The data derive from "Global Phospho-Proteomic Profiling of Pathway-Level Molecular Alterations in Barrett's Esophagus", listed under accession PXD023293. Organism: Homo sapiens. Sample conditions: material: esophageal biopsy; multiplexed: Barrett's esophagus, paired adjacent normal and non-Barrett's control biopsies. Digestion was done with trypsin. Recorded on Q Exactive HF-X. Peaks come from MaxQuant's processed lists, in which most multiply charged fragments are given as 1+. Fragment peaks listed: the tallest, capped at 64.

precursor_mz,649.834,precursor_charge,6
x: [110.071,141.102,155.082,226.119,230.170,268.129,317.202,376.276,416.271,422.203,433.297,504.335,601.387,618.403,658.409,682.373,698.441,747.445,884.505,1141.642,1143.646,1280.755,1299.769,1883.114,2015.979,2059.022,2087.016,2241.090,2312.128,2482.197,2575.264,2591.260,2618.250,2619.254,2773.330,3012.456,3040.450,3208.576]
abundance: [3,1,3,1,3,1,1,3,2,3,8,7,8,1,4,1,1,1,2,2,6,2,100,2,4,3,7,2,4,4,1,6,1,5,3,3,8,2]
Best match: [TMT6plex]-DGSP[Oxidation]GGK[TMT6plex]GDRGENGSP[Oxidation]GAPGAP[Oxidation]GHPGPP[Oxidation]GPVGPAGK[TMT6plex]
Est. probability: 0.30
Next best: [TMT6plex]-DGSP[Oxidation]GGK[TMT6plex]GDRGENGSP[Oxidation]GAPGAP[Oxidation]GHP[Oxidation]GPPGPVGPAGK[TMT6plex] (confidence 0.05)
Neutral mass: 3892.960 Da
Peaks accounted for for the leading candidate:
Imm-H 110.071
internal GAP 226.119
cleaved tag 230.170
internal GPP[Oxidation] 268.129
a1 317.202
y1 376.276
y2-NH3 416.271
internal PGPP[Oxidation]G 422.203
y2 433.297
y3 504.335
y4 601.387
y5 658.409
b17 2015.979
a18 2059.022
b18 2087.016
b20 2241.090
b21 2312.128
b23 2482.197
a24 2591.260
b24 2619.254
b26 2773.330
a29 3012.456
b29 3040.450